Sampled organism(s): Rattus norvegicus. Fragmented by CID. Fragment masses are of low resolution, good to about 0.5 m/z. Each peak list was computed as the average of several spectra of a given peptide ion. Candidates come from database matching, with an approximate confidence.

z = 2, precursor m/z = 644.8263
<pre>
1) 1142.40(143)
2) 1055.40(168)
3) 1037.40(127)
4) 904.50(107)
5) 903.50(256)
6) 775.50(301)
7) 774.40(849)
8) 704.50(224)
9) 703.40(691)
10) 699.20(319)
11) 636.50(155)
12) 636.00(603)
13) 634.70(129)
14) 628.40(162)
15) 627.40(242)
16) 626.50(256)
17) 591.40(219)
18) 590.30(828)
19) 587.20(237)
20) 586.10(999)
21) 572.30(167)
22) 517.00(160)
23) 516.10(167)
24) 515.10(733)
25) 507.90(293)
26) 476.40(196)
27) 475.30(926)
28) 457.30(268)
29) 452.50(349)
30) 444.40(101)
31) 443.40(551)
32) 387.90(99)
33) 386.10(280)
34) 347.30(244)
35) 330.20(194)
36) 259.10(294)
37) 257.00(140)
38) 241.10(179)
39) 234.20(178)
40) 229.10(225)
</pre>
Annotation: {"229.10": "a2+", "234.20": "y2+", "257.00": "b2+", "330.20": "y3-NH3+", "347.30": "y3+", "386.10": "b3+", "387.90": "y7++", "443.40": "y8-H2O++", "452.50": "y8++", "457.30": "y4-H2O+", "475.30": "y4+", "476.40": "y4+ M+1", "507.90": "y9-H2O++", "515.10": "b4+", "516.10": "b4+ M+1", "572.30": "y5-H2O+", "586.10": "b5+", "587.20": "b5+ M+1", "590.30": "y5+", "591.40": "y5+ M+1", "636.00": "parent-H2O++", "699.20": "b6+", "703.40": "y6+", "704.50": "y6+ M+1", "774.40": "y7+", "775.50": "y7+ M+1", "903.50": "y8+", "904.50": "y8+ M+1", "1037.40": "b9-H2O+", "1055.40": "b9+", "1142.40": "b10+"}
Shortlist:
- C[Pyro-carbamidomethyl]IEEAIDKLSK: 0.99
PTMs: cyclised carbamidomethylation on C1; Protein: Glutamine synthetase (Glul, P09606); Protein positions: 269-279; Residues whose order the peaks leave open: C1-I2